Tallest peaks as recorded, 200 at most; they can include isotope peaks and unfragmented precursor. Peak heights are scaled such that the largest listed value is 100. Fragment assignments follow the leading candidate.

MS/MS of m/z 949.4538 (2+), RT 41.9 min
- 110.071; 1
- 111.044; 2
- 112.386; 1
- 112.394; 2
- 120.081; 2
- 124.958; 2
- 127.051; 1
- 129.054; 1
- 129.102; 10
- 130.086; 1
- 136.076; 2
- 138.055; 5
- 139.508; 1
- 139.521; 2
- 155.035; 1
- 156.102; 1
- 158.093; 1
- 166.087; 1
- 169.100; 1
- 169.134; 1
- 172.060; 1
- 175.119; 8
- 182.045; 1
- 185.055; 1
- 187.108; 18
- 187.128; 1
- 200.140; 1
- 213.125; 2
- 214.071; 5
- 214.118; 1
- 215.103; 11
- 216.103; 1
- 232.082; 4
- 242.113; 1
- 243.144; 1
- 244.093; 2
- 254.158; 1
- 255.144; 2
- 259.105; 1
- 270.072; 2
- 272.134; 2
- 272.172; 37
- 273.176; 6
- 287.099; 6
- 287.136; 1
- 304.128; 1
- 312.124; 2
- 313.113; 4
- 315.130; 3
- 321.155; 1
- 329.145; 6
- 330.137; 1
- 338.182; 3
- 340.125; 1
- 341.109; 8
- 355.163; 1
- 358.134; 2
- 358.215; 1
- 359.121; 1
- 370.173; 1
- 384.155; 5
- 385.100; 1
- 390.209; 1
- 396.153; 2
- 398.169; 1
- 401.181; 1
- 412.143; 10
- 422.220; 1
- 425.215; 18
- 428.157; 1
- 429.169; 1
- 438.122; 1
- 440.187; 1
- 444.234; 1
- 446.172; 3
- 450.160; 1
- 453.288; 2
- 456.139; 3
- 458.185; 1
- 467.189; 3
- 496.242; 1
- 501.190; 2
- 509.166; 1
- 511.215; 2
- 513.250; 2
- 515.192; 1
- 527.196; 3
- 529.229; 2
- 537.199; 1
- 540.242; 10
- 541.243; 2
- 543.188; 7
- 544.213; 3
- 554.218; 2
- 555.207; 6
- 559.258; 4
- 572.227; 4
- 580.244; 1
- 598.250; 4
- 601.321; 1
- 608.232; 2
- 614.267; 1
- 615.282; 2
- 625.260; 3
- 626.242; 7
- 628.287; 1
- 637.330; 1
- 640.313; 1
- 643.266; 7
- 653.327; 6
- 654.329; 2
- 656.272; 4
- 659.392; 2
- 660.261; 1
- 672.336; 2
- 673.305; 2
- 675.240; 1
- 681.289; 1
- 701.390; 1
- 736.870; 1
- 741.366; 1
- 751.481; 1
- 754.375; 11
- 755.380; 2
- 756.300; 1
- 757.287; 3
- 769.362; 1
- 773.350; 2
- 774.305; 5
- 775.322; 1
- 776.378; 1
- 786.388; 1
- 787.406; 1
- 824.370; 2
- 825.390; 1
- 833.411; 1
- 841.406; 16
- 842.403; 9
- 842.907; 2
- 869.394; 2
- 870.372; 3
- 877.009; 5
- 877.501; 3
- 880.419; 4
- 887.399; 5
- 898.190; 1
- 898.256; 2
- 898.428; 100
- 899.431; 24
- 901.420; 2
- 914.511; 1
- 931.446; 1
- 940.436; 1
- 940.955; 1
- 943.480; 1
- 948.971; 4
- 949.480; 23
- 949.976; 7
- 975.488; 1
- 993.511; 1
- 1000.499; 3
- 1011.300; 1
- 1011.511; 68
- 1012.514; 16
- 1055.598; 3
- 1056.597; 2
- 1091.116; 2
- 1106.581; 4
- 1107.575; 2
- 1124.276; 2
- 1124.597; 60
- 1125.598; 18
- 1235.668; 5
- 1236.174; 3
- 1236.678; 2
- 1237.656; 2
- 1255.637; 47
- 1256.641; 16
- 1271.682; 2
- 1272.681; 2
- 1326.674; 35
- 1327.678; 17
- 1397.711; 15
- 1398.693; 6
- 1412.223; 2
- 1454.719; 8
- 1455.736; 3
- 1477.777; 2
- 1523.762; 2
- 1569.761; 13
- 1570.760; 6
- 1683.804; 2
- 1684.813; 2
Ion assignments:
- y(1) +R, 175.119
- y(2) +Y, 338.182
- y(3) +S, 425.215
- y(4) +D, 540.242
- y(5) +L, 653.327
- y(6) +T, 754.375
- y(7) +S, 841.406
- y(8) +G, 898.428
- y(9) +L, 1011.511
- y(10) +L, 1124.597
- y(11) +M, 1255.637
- y(12) +A, 1326.674
- y(13) +A, 1397.711
- y(14) +G, 1454.719
- y(15) +N(deam), 1569.761
- y(16) +N, 1683.804
- b(2) +DV, 215.103
- b(3) +N, 329.145
- b(5) +N(deam)G, 501.190
- b(6) +A, 572.227
- b(7) +A, 643.266
- b(8) +M, 774.305
- b(9) +L, 887.399
- y(1)-NH3, 158.093
- y(2)-NH3, 321.155
- y(8)-H2O, 880.419
- y(10)-H2O, 1106.581
- y(15)-H2O++, 776.378
- b(6)-H2O, 554.218
- b(6)-NH3, 555.207
- b(7)-H2O, 625.260
- b(7)-NH3, 626.242
- b(8)-H2O, 756.300
- b(8)-NH3, 757.287
- b(9)-NH3, 870.372
- a(2), 187.108
- internal VN, 214.118
- internal N(deam)GA, 244.093
- internal NN(deam)G, 287.099
- internal N(deam)GAA, 315.130
- internal NN(deam)GA, 358.134
- internal MLL, 358.215
- immonium Y, 136.076
- y(4) iso1, 541.243
- y(5) iso1, 654.329
- y(6) iso1, 755.380
- y(7) iso1, 842.403
- y(8) iso1, 899.431
- y(9) iso1, 1012.514
- y(10)-H2O iso1, 1107.575
- y(10) iso1, 1125.598
- y(11) iso1, 1256.641
- y(12) iso1, 1327.678
- y(15) iso1, 1570.760
- y(16) iso1, 1684.813
Candidate: DVNN(deam)GAAMLLGSTLDSYR [0.99]
PTMs: deamidation on N4; Matched intensity: 65%; Bonds covered: 16 of 17; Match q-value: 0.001; Species: Cellulophaga lytica; Observed mass: 1896.893 Da; Residues whose order the peaks leave open: D1-V2

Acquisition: The study's record names Cellulophaga lytica and Pseudosulfitobacter pseudonitzschiae. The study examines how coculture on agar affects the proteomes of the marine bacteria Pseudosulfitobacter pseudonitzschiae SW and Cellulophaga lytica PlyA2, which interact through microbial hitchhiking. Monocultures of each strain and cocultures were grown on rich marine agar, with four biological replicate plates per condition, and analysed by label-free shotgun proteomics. Recorded for this sample: material: cells from agar colonies; medium: RMAR agar (1.2% agar). The enzyme used for digestion was trypsin. MS2 spectra: HCD, acquired on Orbitrap Exploris 480.